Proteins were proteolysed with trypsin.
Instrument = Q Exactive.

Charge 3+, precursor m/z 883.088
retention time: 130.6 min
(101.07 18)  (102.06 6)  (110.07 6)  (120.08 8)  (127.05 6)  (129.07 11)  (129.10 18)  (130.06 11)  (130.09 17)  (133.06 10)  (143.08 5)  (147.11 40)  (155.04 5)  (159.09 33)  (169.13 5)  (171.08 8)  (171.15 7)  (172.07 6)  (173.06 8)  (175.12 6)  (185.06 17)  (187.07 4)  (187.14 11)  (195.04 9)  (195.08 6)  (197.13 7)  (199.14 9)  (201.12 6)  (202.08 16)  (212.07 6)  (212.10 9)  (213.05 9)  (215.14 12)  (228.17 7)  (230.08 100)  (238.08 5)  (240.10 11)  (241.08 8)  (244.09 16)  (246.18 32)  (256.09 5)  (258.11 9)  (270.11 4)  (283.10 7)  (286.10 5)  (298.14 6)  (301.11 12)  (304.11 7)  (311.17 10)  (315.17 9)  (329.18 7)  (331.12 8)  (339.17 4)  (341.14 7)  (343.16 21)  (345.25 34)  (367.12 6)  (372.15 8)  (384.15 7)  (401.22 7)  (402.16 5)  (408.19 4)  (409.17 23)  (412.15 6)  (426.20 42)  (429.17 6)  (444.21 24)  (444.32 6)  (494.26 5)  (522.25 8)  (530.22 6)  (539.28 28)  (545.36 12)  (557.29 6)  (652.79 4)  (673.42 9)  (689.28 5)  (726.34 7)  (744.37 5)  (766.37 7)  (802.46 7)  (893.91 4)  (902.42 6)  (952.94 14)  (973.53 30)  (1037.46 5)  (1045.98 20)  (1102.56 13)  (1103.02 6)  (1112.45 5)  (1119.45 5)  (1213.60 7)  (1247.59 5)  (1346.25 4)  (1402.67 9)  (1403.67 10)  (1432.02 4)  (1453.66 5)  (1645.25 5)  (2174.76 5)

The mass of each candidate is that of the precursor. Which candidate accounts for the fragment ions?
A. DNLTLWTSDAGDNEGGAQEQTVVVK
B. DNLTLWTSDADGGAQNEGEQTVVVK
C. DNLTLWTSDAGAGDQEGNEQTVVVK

Candidate C.

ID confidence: 0.99
Peaks accounted for: y1 at 147.11; y2 at 246.18; y3 at 345.25; y4 at 444.32; y5 at 545.36; y6 at 673.42; y7 at 802.46; y9 at 973.53; y10 at 1102.56; y13 at 1402.67; y18^2+ at 902.42; y19^2+ at 952.94; y20^2+ at 1045.98; b2 at 230.08; b3 at 343.16; b4 at 444.21; b5 at 557.29; y1-18 at 129.10; y1-17 at 130.09; y2-18 at 228.17; y11-17 at 1213.60; y18-17^2+ at 893.91; y20-17^2+ at 1037.46; b2-18 at 212.07; b2-17 at 213.05; b4-18 at 426.20; b5-18 at 539.28; b6-17 at 726.34; a2 at 202.08; a3 at 315.17; int(AG) at 129.07; int(VV-28) at 171.15; int(GN) at 172.07; int(GD) at 173.06; int(DA) at 187.07; int(LT-28) at 187.14; int(LT-18) at 197.13; int(VV) at 199.14; int(TV) at 201.12; int(LT) at 215.14; int(QE-18) at 240.10; int(DQ) at 244.09; int(QE) at 258.11; int(TSD-18) at 286.10; int(GDQ) at 301.11; int(TSD) at 304.11; int(NLT-18) at 311.17; int(NLT) at 329.18; int(SDAG) at 331.12; int(NEQ) at 372.15; int(TLW) at 401.22; int(QEGN) at 429.17; immonium Q at 101.07; immonium E at 102.06; immonium W at 159.09; y13 isotope at 1403.67